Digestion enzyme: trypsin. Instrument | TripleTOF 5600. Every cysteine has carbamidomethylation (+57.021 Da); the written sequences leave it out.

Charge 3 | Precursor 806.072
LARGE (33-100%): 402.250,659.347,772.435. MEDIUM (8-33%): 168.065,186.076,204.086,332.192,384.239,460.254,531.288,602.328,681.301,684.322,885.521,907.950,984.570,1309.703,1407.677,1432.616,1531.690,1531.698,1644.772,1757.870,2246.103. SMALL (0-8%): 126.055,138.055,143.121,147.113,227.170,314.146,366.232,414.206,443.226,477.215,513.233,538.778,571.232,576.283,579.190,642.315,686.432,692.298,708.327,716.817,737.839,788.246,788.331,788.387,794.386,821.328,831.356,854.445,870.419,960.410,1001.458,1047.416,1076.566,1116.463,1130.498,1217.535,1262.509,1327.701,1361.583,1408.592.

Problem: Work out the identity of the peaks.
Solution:
| m/z | ion |
|---|---|
| 147.113 | y1 |
| 314.146 | internal-QGQ |
| 332.192 | y3 |
| 443.226 | y4-NH3 |
| 460.254 | y4 |
| 531.288 | y5 |
| 571.232 | internal-PTNEE |
| 602.328 | y6 |
| 642.315 | y7-NH3 |
| 659.347 | y7 |
| 684.322 | internal-PTNEEL |
| 772.435 | y8 |
| 885.521 | y9 |
| 984.570 | y10 |
| 1001.458 | b9 |
| 1130.498 | b10 |
| 1217.535 | b11 |
| 1432.616 | b13 |
| 1531.698 | b14 |
| 1644.772 | b15 |
| 1757.870 | b16 |
| 2246.103 | y21 |

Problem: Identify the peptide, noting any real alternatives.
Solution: AVPTNEELM[Oxidation]ESSQVLLGAAQGQK (prob. 98%)

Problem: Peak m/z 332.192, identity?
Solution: m/z 332.192 is assigned as y3, that is, the last 3 residues (GQK), charge 1+.